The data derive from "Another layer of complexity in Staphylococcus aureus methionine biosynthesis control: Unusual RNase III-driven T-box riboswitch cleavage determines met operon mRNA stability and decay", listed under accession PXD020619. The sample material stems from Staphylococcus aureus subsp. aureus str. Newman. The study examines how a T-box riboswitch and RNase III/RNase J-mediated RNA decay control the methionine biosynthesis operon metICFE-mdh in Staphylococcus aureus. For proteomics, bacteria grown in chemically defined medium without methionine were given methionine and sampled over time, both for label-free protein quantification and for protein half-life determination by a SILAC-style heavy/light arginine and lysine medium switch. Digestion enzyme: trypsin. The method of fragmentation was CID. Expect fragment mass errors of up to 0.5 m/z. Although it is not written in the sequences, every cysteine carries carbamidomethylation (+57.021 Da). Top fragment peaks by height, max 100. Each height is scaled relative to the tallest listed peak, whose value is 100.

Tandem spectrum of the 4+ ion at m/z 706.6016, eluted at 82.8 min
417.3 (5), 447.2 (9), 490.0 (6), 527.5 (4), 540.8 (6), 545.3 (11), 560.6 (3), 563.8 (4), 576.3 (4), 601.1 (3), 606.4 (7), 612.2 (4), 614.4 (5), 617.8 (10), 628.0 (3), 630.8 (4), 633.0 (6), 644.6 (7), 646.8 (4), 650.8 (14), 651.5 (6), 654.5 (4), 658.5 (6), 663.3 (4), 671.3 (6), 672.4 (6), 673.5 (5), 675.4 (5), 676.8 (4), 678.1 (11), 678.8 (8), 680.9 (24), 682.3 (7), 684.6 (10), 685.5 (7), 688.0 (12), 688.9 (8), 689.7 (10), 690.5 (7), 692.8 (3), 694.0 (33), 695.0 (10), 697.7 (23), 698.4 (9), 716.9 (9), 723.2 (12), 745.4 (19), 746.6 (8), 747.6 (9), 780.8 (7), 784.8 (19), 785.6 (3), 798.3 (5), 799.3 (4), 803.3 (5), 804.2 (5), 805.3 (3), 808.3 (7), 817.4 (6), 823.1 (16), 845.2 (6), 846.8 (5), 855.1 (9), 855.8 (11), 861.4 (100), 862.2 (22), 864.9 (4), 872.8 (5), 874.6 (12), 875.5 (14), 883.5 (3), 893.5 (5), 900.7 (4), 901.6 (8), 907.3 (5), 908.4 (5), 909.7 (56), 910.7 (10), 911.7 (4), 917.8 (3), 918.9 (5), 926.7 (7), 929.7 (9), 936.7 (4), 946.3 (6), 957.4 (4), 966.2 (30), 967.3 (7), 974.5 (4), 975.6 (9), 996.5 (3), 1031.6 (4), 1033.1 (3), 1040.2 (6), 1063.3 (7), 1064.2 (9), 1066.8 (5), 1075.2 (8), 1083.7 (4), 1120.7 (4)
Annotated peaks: 417.3 -> y3+ +IER, 545.3 -> y4+ +Q, 658.5 -> y5+ +I, 745.4 -> y6+ +S, 874.6 -> y7+ +E, 723.2 -> y12++, 909.7 -> y15++ +EED, 966.2 -> y16++ +I, 784.8 -> y20+++, 823.1 -> y21+++ +D, 861.4 -> y22+++ +D, 893.5 -> b8+, 447.2 -> b8++, 617.8 -> b16+++, 975.6 -> b17++ +V, 694.0 -> b18+++ +E, 875.5 -> b8-H2O+
Candidate: NKDDIIGHIEEDRNSNVESIQIER
Reliability: almost certain, 99%
Molecular formula: C116H191N37O45 | Explained intensity: 40% | Cleavages seen: 12 of 23 | From protein: Chromosome partioning ParB family protein (NWMN_2609, A0A0H3KJC5) | Residues: 13-36 | Organism: Staphylococcus aureus | Neutral mass: 2822.377 Da | Order not fixed by the main ion series: N1-K2, I5-H8, E10-D12, R13-N16, I22-R24